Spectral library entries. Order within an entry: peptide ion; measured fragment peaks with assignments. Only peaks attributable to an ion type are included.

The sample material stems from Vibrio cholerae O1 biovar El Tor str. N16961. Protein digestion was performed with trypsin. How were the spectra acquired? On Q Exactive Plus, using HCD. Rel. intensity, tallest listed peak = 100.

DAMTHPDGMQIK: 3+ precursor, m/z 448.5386
101.071 [13] [immonium Q], 104.053 [43] [immonium M], 110.071 [96] [immonium H], 129.102 [54] [y1-H2O], 130.086 [26] [y1-NH3], 147.112 [40] [y1], 159.076 [85] [a2], 187.070 [20] [b2]
260.196 [9] [y2], 352.141 [11] [int. MTH-H2O], 370.153 [14] [int. MTH], 394.700 [8] [y7++], 463.228 [14] [y8++], 529.203 [17] [int. PDGMQ], 576.312 [17] [y5], 642.287 [11] [int. PDGMQI]
691.344 [8] [y6], 788.393 [100] [y7]
Conf.: secure

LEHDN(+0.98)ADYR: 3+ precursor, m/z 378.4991
102.055 [21] [immonium E], 110.071 [85] [immonium H], 112.086 [9] [immonium R-NH3], 136.075 [41] [immonium Y], 158.091 [14] [y1-NH3], 175.118 [70] [y1], 239.111 [5] [b4-H2O++], 321.153 [10] [y2-NH3]
338.181 [100] [y2], 446.178 [5] [y7++], 453.207 [17] [y3], 497.156 [5] [int. EHDN(+0.98)], 524.241 [11] [y4], 610.236 [5] [b5], 639.263 [12] [y5], 754.297 [21] [y6]
Conf.: secure

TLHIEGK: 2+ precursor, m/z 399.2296
101.107 [2] [immonium K], 102.055 [7] [immonium E], 110.071 [49] [immonium H], 129.102 [36] [y1-H2O], 130.086 [9] [y1-NH3], 147.112 [13] [y1], 186.123 [7] [y2-H2O], 187.143 [100] [a2]
197.127 [3] [b2-H2O], 204.133 [35] [y2], 215.138 [10] [b2], 223.154 [24] [int. LH-CO], 243.133 [2] [int. IE], 251.149 [41] [int. LH], 292.162 [30] [y5++], 315.164 [14] [y3-H2O]
333.174 [20] [y3], 334.185 [7] [b3-H2O], 348.705 [7] [y6++], 352.195 [26] [b3], 362.180 [15] [int. HIE-H2O], 380.192 [9] [int. HIE], 437.214 [3] [int. HIEG], 446.258 [29] [y4]
465.279 [4] [b4], 565.308 [4] [y5-H2O], 583.317 [51] [y5], 594.320 [2] [b5], 633.331 [3] [b6-H2O]
Conf.: secure